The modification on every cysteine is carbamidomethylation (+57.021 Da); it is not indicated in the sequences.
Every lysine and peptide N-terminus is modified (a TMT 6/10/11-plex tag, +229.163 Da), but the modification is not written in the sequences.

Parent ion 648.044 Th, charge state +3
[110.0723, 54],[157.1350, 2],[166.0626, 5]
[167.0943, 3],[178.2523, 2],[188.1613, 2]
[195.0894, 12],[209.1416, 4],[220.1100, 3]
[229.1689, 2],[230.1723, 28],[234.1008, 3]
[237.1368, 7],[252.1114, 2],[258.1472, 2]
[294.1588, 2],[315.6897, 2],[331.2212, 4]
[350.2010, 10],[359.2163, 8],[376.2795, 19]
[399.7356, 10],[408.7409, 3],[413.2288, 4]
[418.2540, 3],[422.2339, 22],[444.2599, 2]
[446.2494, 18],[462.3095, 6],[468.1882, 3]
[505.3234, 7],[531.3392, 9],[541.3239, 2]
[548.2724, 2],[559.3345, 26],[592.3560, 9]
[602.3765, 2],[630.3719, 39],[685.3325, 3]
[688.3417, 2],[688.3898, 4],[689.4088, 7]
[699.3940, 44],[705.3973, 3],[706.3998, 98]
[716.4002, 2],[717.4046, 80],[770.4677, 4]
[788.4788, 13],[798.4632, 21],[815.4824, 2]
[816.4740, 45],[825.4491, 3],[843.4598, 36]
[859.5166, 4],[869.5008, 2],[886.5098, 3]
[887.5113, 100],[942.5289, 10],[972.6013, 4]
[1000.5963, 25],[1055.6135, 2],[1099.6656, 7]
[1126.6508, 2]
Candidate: ESIASVAIVHGGSEK, probability 99%
Mods: only the fixed ones
Molecular formula: C79[13C]8H146N20[15N]2O27
Intensity explained: 91%
Backbone bonds with an ion: 13 of 14
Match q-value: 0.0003
Protein match: DegV family protein (Dhaf_2816, B8FXC1)
Residues: 231-245
Protein's organism: Desulfitobacterium hafniense
Measured neutral mass: 1941.110 Da
Annotation: b7 887.51, y5 706.40, b5 717.40, H immonium 110.07, b6 816.47, b5-H2O 699.39, b4 630.37, y6 843.46, tag ion 230.17, b3 559.33, b8 1000.60, y6^2 422.23, b6-H2O 798.46, y1 376.28, b2 446.25, a6 788.48, int. HG 195.09, y7 942.53, a3 531.34, y3 592.36, b1 359.22, int. VH 237.14, y2 505.32, a5 689.41, b9 1099.67, a1 331.22, a8 972.60, y6-H2O^2 413.23, a7 859.52, y5-H2O 688.39, int. VH-CO 209.14, int. HG-CO 167.09, a2 418.25, y6-H2O 825.45, b3-H2O 541.32, a4 602.38, int. HGG 252.11, int. ASV 258.15, y8 1055.61, y9 1126.65, int. VHG 294.16, b7-H2O 869.50

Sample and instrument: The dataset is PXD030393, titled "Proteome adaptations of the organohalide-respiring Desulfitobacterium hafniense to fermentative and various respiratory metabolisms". The sample originates from Desulfitobacterium hafniense DCB-2. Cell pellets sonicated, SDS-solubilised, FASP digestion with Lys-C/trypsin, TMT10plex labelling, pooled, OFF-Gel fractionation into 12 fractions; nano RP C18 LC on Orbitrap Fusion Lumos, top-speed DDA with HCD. The sample: strain: DCB-2; material: cells; extract: OFF-Gel peptide fraction; fraction: 05. Digestion of the proteins employed trypsin. Data were collected with HCD fragmentation on Orbitrap Fusion Lumos.